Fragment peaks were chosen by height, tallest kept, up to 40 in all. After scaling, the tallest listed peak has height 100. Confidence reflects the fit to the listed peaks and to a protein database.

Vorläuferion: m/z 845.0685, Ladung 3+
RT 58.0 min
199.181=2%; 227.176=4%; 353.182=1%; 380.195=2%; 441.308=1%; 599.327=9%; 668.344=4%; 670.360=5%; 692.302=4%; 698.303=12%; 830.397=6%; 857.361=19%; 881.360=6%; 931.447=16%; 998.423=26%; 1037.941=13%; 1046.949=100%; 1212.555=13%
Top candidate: ILITPPANPC(+57.02)EDGSHTC(+57.02)APAGQAR
Confidence: 0.90
PTMs: carbamidomethylation on C10 and carbamidomethylation on C17
Chemical formula: C105H169N33O36S2
Calculated monoisotopic mass: 2532.1849 Da
Matched intensity: 89%
Bonds covered: 9 of 23
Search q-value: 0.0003
Protein match: Nidogen-2 (NID2, Q14112)
Peptide ends: one end was not made by the enzyme
Order not fixed by the main ion series: I3-T4, P6-N8, P9-D12, G13-H15, P19-R24
Fragment assignments:
- 199.181: a(2)
- 227.176: b(2)
- 380.195: int. PPAN
- 441.308: b(4)
- 599.327: y(6)
- 670.360: y(7)
- 830.397: y(8)
- 857.361: y(16)^2
- 931.447: y(9)
- 998.423: y(19)^2
- 1037.941: y(20)-H2O^2
- 1046.949: y(20)^2
- 1212.555: y(12)

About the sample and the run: Sample origin: Homo sapiens. Decellularized tissue sections; ECM enriched, solubilized in 8 M urea, reduced, alkylated, Lys-C and trypsin digested; label-free nanoUPLC-MS/MS (Orbitrap), Mascot search. Sample details: clinical group: ovarian cancer metastasis; extract: ECM enrichment, urea solubilization, trypsin digest. Protein digestion was performed with trypsin. The instrument used was Q Exactive.